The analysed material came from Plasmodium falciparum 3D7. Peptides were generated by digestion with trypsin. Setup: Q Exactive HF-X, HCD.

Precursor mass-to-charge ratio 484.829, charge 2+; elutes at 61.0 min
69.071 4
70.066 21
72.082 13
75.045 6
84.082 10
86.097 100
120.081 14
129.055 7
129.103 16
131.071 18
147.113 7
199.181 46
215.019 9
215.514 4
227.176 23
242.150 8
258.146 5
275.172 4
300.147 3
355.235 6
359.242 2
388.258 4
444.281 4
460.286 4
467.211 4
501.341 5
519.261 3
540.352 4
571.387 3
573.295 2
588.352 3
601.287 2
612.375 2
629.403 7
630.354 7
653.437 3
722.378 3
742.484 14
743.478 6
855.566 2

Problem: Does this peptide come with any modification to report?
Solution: No reportable modification.

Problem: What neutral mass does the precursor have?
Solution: Result 967.643 Da; calc: (m/z − 1.00728) × 2.

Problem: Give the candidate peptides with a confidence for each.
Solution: IIIQLLQK
Certainty: very strong

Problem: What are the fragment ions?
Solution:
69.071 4 ?
70.066 21 ?
72.082 13 ?
75.045 6 ?
84.082 10 imm K-NH3
86.097 100 imm L/I
120.081 14 ?
129.055 7 ?
129.103 16 y1-H2O
131.071 18 ?
147.113 7 y1
199.181 46 a2
215.019 9 ?
215.514 4 ?
227.176 23 b2
242.150 8 internal-IQ
258.146 5 y2-NH3
275.172 4 y2
300.147 3 ?
355.235 6 internal-IIQ
359.242 2 ?
388.258 4 y3
444.281 4 ?
460.286 4 ?
467.211 4 ?
501.341 5 y4
519.261 3 ?
540.352 4 ?
571.387 3 ?
573.295 2 ?
588.352 3 ?
601.287 2 ?
612.375 2 y5-NH3
629.403 7 y5
630.354 7 ?
653.437 3 ?
722.378 3 ?
742.484 14 y6
743.478 6 ?
855.566 2 y7

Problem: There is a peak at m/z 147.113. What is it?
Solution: m/z 147.113: y1, the last residue (K), charge 1+.

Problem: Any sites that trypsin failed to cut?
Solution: Count: 0.

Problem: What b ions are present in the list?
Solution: b2.